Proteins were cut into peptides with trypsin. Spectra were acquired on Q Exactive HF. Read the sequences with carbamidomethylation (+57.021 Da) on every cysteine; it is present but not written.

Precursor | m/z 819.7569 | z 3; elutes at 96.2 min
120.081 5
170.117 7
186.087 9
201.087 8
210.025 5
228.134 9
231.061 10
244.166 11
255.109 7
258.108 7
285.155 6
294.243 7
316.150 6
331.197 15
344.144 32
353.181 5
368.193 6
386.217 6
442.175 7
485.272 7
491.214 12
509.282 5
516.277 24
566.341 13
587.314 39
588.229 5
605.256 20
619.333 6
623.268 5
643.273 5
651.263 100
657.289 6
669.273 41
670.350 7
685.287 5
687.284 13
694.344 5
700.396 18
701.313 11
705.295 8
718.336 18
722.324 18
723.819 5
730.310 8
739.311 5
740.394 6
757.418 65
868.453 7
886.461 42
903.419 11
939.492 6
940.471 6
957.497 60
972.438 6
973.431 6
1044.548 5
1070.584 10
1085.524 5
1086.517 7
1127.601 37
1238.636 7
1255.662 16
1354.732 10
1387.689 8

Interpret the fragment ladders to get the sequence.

Charge 3+ and m/z 819.7569 put the neutral mass of the precursor at 2456.249 Da.

y ladder (C-terminus first), start = water + proton (19.018):
y2 244.166: +225.148 = possibly K + P (order not shown)
y3 331.197: +87.031 = S
y5 516.277: +185.080 = possibly A + N, or G + Q (order not shown)
y6 587.314: +71.037 = A
y7 700.396: +113.082 = L/I
y8 757.418: +57.022 = G
y9 886.461: +129.043 = E
y10 957.497: +71.036 = A
y11 1070.584: +113.087 = L/I
y12 1127.601: +57.017 = G
y13 1255.662: +128.061 = Q
y14 1354.732: +99.070 = V
From the last y ion to the intact peptide (MH+): 1102.52 = a stretch of undetermined residues

From the N-terminus, the b series, with one proton (1.007) as its origin:
b2 231.061: +230.054 = possibly D + D
b3 344.144: +113.083 = L/I
b4 491.214: +147.070 = F
b5 605.256: +114.042 = N
b6 718.336: +113.080 = L/I
b8 903.419: +185.083 = possibly A + N, or G + Q (order not shown)
b ion 1387.689: +484.270 = a stretch of undetermined residues

Joining the ladders at b 903.419 and y 1354.732: 200.11 = possibly L/I + S, or T + V (order not shown)

These singly charged ions give only part of the sequence: <230.054>LFNL<185.083><200.11>VQGLAEGLA<185.080>S<225.148>. L stands for leucine or isoleucine, which have the same mass.

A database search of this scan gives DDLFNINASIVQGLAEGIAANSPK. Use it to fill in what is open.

230.054 = DD (calculated 230.054)
185.083 = NA (calculated 185.080)
200.11 = SI (calculated 200.116)
185.080 = AN (calculated 185.080)
225.148 = PK (calculated 225.148)
The whole peptide comes to 2456.255 Da, against 2456.249 measured.

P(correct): 0.99
Fragment assignments: 120.081: imm. F, 186.087: internal NA, 201.087: internal AE, 228.134: internal NI, 231.061: b2+, 244.166: y2+, 258.108: internal AEG, 285.155: y6-H2O++, 316.150: a3+, 331.197: y3+, 344.144: b3+, 491.214: b4+, 516.277: y5+, 587.314: y6+, 588.229: b5-NH3+, 605.256: b5+, 619.333: y13-H2O++, 700.396: y7+, 701.313: b6-NH3+, 718.336: b6+, 740.394: y8-NH3+, 757.418: y8+, 868.453: y9-H2O+, 886.461: y9+, 903.419: b8+, 939.492: y10-H2O+, 940.471: y10-NH3+, 957.497: y10+, 972.438: b9-H2O+, 973.431: b9-NH3+, 1070.584: y11+, 1085.524: b10-H2O+, 1086.517: b10-NH3+, 1127.601: y12+, 1238.636: y13-NH3+, 1255.662: y13+, 1354.732: y14+, 1387.689: b13+